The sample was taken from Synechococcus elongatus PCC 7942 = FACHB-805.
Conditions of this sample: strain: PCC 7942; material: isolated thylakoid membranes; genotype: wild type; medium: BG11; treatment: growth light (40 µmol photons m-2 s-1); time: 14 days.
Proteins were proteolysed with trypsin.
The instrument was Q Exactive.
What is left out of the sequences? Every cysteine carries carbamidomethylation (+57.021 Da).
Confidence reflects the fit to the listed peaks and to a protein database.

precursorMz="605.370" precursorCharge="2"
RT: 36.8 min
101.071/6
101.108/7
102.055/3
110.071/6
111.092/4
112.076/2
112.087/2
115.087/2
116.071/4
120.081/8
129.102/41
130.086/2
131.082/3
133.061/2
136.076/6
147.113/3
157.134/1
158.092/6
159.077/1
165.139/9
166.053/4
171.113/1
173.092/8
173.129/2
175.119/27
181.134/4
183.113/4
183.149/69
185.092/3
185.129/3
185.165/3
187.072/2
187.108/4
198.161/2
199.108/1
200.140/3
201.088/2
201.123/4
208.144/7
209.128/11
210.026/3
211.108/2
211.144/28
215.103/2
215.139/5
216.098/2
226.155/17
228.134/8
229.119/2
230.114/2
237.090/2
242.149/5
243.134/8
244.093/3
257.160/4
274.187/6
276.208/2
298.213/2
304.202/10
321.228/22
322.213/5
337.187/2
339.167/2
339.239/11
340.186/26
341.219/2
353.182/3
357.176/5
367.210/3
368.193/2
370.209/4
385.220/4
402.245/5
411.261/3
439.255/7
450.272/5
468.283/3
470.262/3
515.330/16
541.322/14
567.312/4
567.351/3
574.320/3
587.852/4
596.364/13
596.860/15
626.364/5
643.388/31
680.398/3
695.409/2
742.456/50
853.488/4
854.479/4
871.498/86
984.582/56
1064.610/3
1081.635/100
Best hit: KPIEVQLQVR (99%)
Modifications: none | Monoisotopic mass: 1208.7241 Da | Explained intensity: 80% | Cleavages seen: 9 of 9 | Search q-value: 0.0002 | From protein: DUF389 domain-containing protein (Synpcc7942_1275, Q31NR4) | Location: 277-286 | Order not shown by the fragments: none
Peak assignments:
y(1): 175.119
y(2): 274.187
y(3): 402.245
y(4): 515.330
y(5): 643.388
y(6): 742.456
y(7): 871.498
y(8): 984.582
y(9): 1081.635
y(9)(2+): 541.322
b(2): 226.155
b(3): 339.239
b(4): 468.283
b(5): 567.351
b(6): 695.409
y(1)-NH3: 158.092
y(2)-NH3: 257.160
y(3)-NH3: 385.220
y(5)-NH3: 626.364
y(7)-H2O: 853.488
y(7)-NH3: 854.479
y(9)-NH3: 1064.610
b(2)-H2O: 208.144
b(2)-NH3: 209.128
b(3)-H2O: 321.228
b(3)-NH3: 322.213
b(4)-H2O: 450.272
a(1): 101.108
a(2): 198.161
p-H2O(2+): 596.364
p-NH3(2+): 596.860
internal PI-CO: 183.149
internal VQ-CO: 200.140
internal EV-CO: 201.123
internal EV-H2O: 211.108
internal PI: 211.144
internal IE-CO: 215.139
internal VQ: 228.134
internal EV: 229.119
internal QL: 242.149
internal IE: 243.134
internal EVQ-H2O: 339.167
internal PIE: 340.186
internal VQL: 341.219
internal EVQ: 357.176
internal QLQ: 370.209
internal PIEV: 439.255
internal IEVQ: 470.262
internal PIEVQ: 567.312
internal PIEVQL: 680.398
immonium Q: 101.071
immonium E: 102.055
immonium R-NH3: 112.087